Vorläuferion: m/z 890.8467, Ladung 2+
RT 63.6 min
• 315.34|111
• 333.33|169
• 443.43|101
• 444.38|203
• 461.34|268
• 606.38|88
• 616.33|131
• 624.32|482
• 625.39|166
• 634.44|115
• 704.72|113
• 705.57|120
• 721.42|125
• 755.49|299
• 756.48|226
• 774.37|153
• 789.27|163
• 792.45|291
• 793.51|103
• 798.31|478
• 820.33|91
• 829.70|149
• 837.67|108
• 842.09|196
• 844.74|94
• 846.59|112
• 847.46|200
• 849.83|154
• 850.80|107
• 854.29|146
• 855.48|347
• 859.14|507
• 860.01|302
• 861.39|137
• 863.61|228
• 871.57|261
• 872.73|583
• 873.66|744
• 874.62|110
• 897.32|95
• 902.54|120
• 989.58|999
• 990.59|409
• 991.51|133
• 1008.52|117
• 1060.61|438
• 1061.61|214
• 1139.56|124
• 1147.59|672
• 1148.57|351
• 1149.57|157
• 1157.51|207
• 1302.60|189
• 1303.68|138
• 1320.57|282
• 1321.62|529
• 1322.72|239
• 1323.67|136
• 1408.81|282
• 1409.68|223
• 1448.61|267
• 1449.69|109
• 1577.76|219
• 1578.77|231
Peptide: ADGESC[Propionamide]SASM[Oxidation]MYQEGK
Conf.: 0.75
Other possibilities: none of these 0.25
Observed mass: 1779.679 Da
Peaks accounted for:
315.34  y3-H2O
333.33  y3
444.38  y4-NH3
461.34  y4
606.38  y5-H2O or a6
616.33  b6-H2O
624.32  y5
625.39  y5 isotope
634.44  b6
721.42  b7
755.49  y6
774.37  b8-H2O
792.45  b8
793.51  b8 isotope
798.31  y14++
855.48  y15++
861.39  b9-H2O
902.54  y7
989.58  y8
990.59  y8 isotope
1008.52  b10-H2O
1060.61  y9
1061.61  y9 isotope
1139.56  b11-H2O
1147.59  y10
1148.57  y10 isotope
1157.51  b11
1302.60  b12-H2O
1303.68  b12-H2O isotope
1320.57  b12
1321.62  y11
1322.72  y11 isotope
1408.81  y12
1409.68  y12 isotope
1448.61  b13
1449.69  b13 isotope
1577.76  b14
1578.77  b14 isotope

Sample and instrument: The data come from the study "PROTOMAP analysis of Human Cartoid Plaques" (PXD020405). The sample originates from Homo sapiens. Sample details: material: carotid atherosclerotic plaque tissue; clinical group: carotid atherosclerosis; method: SDS-PAGE in-gel tryptic digest, label-free LC-MS/MS; fraction: gel band 9. The peptides result from digestion with trypsin. Method used for fragmentation: CID. Expect fragment mass errors of up to 0.5 m/z.